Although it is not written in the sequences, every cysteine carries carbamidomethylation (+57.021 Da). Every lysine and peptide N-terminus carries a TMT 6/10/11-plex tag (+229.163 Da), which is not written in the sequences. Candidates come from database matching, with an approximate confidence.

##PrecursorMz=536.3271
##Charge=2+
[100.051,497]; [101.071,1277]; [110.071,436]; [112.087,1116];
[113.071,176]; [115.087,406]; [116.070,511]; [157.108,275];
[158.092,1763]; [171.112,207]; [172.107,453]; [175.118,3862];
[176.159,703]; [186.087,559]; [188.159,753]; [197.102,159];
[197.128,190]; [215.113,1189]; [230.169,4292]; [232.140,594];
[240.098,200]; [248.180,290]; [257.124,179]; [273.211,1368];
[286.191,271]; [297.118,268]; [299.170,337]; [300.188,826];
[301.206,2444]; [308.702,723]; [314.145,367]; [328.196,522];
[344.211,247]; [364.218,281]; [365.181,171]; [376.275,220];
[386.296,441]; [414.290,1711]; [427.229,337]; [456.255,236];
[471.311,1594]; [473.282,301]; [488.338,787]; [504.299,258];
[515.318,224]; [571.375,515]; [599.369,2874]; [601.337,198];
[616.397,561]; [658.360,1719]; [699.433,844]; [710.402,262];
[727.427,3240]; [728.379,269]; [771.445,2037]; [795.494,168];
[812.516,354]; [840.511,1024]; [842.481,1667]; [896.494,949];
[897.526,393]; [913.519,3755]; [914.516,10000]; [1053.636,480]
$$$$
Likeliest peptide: ALGQQLGR (prob. 0.99)
Mods: only the fixed ones
Chemical formula: C43[13C]4H83N14[15N]O13
Matched intensity: 59%
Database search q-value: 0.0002
Source protein: Dynein heavy chain, cytoplasmic (NEMVEDRAFT_v1g241316, A7RXA1)
Position in protein: 1924-1931
Organism: Nematostella vectensis
Neutral mass: 1070.640 Da
Ion assignments:
101.071,Q immonium
112.087,R-NH3 immonium
157.108,y1-H2O
158.092,y1-NH3
171.112,int LG
175.118,y1
186.087,int GQ
215.113,y2-NH3
230.169,whole tag
232.140,y2
257.124,int QQ
273.211,a1
299.170,int LGQ
301.206,b1
314.145,int GQQ
328.196,y3-NH3
386.296,a2
414.290,b2
427.229,int LGQQ
456.255,y4-NH3
471.311,b3
473.282,y4
571.375,a4
599.369,b4
601.337,y5
658.360,y6
699.433,a5
710.402,b5-NH3
727.427,b5
771.445,y7
812.516,a6
840.511,b6
897.526,b7

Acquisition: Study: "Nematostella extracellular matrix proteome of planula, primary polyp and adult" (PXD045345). The sample under study is from Nematostella vectensis. Sample details: material: decellularized mesoglea (extracellular matrix). Proteins were subjected to digestion with trypsin. Acquisition instrument: Q Exactive.